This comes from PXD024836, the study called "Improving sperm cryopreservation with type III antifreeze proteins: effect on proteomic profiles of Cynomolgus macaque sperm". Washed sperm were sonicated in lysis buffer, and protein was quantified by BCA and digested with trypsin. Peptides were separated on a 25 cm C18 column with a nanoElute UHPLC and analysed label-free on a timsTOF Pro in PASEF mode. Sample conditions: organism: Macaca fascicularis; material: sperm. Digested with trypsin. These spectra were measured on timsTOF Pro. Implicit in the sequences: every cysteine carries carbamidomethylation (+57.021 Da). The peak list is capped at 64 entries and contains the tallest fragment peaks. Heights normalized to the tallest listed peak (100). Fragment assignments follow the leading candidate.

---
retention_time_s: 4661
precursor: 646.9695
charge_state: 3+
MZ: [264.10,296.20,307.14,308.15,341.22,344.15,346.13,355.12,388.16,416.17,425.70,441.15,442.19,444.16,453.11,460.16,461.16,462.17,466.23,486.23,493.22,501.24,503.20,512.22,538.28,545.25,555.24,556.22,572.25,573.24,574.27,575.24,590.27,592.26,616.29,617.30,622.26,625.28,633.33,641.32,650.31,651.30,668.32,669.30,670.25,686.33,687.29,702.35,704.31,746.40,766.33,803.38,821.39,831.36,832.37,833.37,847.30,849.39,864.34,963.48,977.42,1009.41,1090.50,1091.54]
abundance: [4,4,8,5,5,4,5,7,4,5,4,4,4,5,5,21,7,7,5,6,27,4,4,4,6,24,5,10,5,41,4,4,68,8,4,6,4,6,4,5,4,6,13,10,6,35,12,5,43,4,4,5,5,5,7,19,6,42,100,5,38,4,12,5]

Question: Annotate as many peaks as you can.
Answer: y3 +WCK (493.22), y4 +P (590.27), y5 +N (704.31), y6 +C (864.34), y7 +L (977.42), y8 +L (1090.50), b4 (460.16), b5 +I (573.24), b6 +L (686.33), b7 +Y (849.39), y4-H2O (572.25), y5-NH3 (687.29), y5-NH3^2 (344.15), b5-H2O (555.24), b5-NH3 (556.22), b6-H2O (668.32), b6-NH3 (669.30), b7-NH3 (832.37), a5 (545.25), a7 (821.39), int LCN (388.16), int PWC (444.16)

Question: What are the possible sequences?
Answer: SEENILYLLCNPWCK (99%)

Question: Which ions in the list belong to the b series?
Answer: b4, b5, b6 and b7.

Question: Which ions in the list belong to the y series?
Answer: y3, y4, y5, y6, y7 and y8.